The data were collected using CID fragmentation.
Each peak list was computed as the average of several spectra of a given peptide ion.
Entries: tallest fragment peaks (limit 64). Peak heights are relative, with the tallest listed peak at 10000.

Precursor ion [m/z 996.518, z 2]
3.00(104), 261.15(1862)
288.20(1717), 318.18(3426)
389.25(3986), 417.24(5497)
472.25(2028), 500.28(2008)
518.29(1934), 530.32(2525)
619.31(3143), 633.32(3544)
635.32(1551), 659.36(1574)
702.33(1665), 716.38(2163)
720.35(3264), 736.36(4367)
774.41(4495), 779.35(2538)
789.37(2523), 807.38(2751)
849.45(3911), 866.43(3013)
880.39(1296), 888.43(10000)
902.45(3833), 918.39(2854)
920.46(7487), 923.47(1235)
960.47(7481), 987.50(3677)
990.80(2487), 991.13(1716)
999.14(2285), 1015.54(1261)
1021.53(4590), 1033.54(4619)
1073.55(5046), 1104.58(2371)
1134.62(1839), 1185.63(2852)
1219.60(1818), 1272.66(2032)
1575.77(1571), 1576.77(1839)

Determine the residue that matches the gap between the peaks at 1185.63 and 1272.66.
The separation is 87.03, consistent with serine (S) at residue mass 87.03.

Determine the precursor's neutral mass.
It is 1991.021 Da, since (m/z − 1.00728) × 2 gives that value.

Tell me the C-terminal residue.
R = arginine.

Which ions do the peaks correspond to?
{"y2+": 288.20, "y4+": 530.32, "y5+": 659.36, "y6+": 716.38, "y8+": 888.43, "y11+": 1185.63, "y12+": 1272.66, "y17++": 866.43, "b2+": 261.15, "b3+": 318.18, "b4+": 417.24, "b5+": 518.29, "b6+": 633.32, "b7+": 720.35, "b8+": 807.38, "b9+": 920.46, "b10+": 1033.54, "b11+": 1104.58, "b12+": 1219.60, "b16+": 1575.77, "b5-H2O+": 500.28, "b7-H2O+": 702.33, "b8-H2O+": 789.37, "b9-H2O+": 902.45, "b10-H2O+": 1015.54, "a4+": 389.25, "precursor-H2O++": 987.50, "b16+ iso1": 1576.77}

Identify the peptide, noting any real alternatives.
1. FLGVTDSSLLADGGELEIR (confidence 99%)